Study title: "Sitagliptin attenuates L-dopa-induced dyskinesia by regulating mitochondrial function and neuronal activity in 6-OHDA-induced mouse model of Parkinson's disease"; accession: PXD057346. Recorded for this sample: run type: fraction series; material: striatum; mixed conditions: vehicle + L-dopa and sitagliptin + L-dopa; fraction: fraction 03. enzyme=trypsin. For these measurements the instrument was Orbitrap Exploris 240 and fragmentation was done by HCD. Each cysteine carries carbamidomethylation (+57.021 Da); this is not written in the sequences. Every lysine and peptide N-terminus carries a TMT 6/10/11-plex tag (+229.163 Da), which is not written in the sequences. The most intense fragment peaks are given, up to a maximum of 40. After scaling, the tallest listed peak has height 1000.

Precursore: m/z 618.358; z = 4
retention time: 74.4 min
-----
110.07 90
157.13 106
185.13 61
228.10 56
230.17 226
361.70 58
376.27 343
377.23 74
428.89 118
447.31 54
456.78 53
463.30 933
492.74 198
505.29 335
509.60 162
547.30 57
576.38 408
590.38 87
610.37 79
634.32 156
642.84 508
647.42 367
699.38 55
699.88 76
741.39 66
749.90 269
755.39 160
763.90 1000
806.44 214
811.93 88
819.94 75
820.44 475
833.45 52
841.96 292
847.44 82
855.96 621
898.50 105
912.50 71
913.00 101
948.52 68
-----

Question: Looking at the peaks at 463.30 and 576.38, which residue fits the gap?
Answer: gap=113.08; residue=leucine or isoleucine (L/I); residue mass=113.08

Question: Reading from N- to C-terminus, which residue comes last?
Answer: Lysine (K)

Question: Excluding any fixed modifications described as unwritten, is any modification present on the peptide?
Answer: No modification to report.

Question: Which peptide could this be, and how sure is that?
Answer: LRRQEQEDLELAIALSK (99%)

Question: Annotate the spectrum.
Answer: 157.13 internal LA-28, 185.13 internal LA, 230.17 tag ion, 376.27 y1, 428.89 b8(3+), 456.78 b5(2+), 463.30 y2, 509.60 b10(3+), 547.30 b11(3+), 576.38 y3, 634.32 b8-17(2+), 642.84 b8(2+), 647.42 y4, 699.38 b9(2+), 699.88 b9(2+)+i, 755.39 b10-17(2+), 763.90 b10(2+), 811.93 b11-17(2+), 820.44 b11(2+), 847.44 b12-17(2+), 855.96 b12(2+), 912.50 b13(2+), 913.00 b13(2+)+i

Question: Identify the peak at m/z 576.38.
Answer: That peak, m/z 576.38, is y3: the last 3 residues (LSK), charge 1+.

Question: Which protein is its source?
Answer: Epidermal growth factor receptor substrate 15-like 1 (Eps15l1, Q60902), residues 886 to 902.